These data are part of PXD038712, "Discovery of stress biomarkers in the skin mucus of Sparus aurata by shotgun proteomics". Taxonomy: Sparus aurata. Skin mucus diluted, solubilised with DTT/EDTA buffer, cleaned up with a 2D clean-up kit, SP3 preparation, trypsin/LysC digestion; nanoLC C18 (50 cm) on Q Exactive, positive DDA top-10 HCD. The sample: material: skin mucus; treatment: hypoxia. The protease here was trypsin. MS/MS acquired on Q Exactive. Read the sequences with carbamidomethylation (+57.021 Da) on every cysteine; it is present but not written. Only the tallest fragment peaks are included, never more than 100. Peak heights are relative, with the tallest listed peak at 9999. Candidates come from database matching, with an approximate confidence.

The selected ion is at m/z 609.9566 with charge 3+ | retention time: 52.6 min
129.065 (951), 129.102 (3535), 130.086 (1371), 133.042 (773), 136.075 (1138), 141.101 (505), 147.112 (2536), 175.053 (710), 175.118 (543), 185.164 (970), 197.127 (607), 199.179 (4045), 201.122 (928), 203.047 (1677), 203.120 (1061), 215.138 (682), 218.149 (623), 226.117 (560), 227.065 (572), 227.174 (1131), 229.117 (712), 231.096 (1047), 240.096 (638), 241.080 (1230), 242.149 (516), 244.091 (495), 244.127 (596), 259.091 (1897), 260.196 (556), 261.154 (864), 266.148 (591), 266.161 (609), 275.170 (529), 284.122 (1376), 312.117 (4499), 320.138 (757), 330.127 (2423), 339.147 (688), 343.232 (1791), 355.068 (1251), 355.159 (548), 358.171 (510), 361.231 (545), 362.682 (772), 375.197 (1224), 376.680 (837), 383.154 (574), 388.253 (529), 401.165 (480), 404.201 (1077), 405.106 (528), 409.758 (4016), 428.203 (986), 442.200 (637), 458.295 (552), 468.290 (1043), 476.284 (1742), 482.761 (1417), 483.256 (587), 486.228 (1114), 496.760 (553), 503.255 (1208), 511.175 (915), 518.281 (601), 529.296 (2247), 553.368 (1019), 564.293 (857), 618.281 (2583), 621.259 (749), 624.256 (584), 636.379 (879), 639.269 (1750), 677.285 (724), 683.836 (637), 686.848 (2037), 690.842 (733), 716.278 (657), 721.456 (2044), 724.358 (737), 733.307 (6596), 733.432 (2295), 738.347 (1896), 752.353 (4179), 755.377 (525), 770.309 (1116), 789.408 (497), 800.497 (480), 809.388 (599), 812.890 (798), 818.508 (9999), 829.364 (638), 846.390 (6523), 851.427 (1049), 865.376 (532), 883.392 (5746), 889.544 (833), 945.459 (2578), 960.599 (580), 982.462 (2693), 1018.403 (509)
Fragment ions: 147.11 = y1 +K, 261.15 = y2 +N, 375.20 = y3 +N, 503.26 = y4 +Q, 618.28 = y5 +D, 733.31 = y6 +D, 846.39 = y7 +L, 945.46 = y8 +V, 266.16 = b2 +KH, 639.27 = b5 +EED, 320.14 = b5++, 752.35 = b6 +I, 376.68 = b6++, 883.39 = b7 +M, 442.20 = b7++, 982.46 = b8 +V, 129.10 = y1-H2O, 130.09 = y1-NH3, 244.13 = y2-NH3, 358.17 = y3-NH3, 486.23 = y4-NH3, 716.28 = y6-NH3, 829.36 = y7-NH3, 621.26 = b5-H2O, 865.38 = b7-H2O, 724.36 = a6, 511.18 = internal HEED
Match: KHEEDIMVLDDQNNK
Estimated confidence: 0.99
Close rivals: none close
Molecular formula: C75H122N22O29S
Mass error: +0.6 ppm
Cleavages seen: 11 of 14
Source protein: Myosin-9 (MYH9, A0A671YDP7)
Species: Sparus aurata
Neutral mass: 1826.848 Da